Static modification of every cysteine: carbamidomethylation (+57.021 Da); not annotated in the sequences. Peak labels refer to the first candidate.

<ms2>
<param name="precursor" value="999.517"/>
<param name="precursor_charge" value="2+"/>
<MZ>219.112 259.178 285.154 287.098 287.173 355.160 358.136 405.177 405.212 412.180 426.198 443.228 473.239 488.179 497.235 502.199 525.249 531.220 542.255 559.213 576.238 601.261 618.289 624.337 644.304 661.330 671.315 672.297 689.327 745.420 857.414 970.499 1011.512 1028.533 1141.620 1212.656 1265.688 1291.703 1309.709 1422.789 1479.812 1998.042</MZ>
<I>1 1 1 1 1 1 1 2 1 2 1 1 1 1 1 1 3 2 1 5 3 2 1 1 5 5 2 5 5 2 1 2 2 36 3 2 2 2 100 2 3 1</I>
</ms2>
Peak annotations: 405.212 = y3, 745.420 = y6, 1028.533 = y9, 1141.620 = y10, 1212.656 = y11, 1309.709 = y12, 1422.789 = y13, 1479.812 = y14, 219.112 = b2, 405.177 = b4, 576.238 = b6, 689.327 = b7, 857.414 = b9, 970.499 = b10, 1011.512 = y9-NH3, 1291.703 = y12-H2O, 502.199 = b5-NH3, 559.213 = b6-NH3, 671.315 = b7-H2O, 672.297 = b7-NH3, 661.330 = a7, 285.154 = NGI internal, 287.098 = DNG internal, 358.136 = ADNG internal, 412.180 = PGEQ internal, 624.337 = PGEQLV internal
Shortlist:
- FAADNGIPAIPGEQLVTER [almost certain, 99%]
Modified residues: none | Matched intensity: 88% | Cleavages seen: 10 of 18 | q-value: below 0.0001 | Neutral mass: 1997.019 Da

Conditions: The sample comes from Sus scrofa domesticus. The study compares the proteome of fresh and frozen-thawed boar spermatozoa taken from the cauda epididymis and from the ejaculate of the same boars, which differ in how well they survive freezing. Four sperm sources (fresh and frozen-thawed, epididymal and ejaculated) were quantified by SWATH with three technical replicates each. Conditions of this sample: material: spermatozoa. Cleavage enzyme: trypsin. Measurements were performed with TripleTOF 5600 as the instrument.